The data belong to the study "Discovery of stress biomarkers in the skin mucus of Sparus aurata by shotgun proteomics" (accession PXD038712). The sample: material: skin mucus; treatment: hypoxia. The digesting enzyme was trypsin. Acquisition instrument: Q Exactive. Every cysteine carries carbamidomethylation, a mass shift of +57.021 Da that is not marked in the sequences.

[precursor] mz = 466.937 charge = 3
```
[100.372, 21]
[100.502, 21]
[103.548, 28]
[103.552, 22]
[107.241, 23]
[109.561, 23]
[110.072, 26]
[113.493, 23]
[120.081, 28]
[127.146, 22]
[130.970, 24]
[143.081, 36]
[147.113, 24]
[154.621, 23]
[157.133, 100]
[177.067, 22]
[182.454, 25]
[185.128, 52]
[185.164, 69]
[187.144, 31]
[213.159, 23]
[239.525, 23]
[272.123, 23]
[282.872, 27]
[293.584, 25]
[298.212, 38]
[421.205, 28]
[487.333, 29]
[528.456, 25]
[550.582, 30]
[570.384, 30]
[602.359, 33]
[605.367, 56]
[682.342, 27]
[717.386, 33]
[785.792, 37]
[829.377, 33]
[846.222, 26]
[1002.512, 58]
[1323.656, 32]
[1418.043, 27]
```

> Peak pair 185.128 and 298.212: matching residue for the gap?
The residue matching the gap of 113.084 is leucine or isoleucine (L/I), residue mass 113.084.

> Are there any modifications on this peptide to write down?
None to report.

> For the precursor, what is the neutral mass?
With 1.00728 as the proton mass, (m/z − 1.00728) × 3 = 1397.789 Da.

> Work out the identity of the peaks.
y1 = 147.113; y4 = 487.333; y5 = 602.359; y6 = 717.386; y9 = 1002.512; b2 = 185.128; b3 = 298.212; a2 = 157.133; int VGD = 272.123

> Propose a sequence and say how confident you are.
1. AILVGDLDDALRK: confident, 99%

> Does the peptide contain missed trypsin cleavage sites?
1, namely after R12.

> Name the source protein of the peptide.
Epoxide hydrolase 2, cytoplasmic (LOC115577027, A0A671Z0Y3), residues 200 to 212; it is shared, with other genes numbering 1.

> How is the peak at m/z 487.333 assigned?
The annotation at m/z 487.333 is y4, which stands for the last 4 residues (ALRK), charge 1+.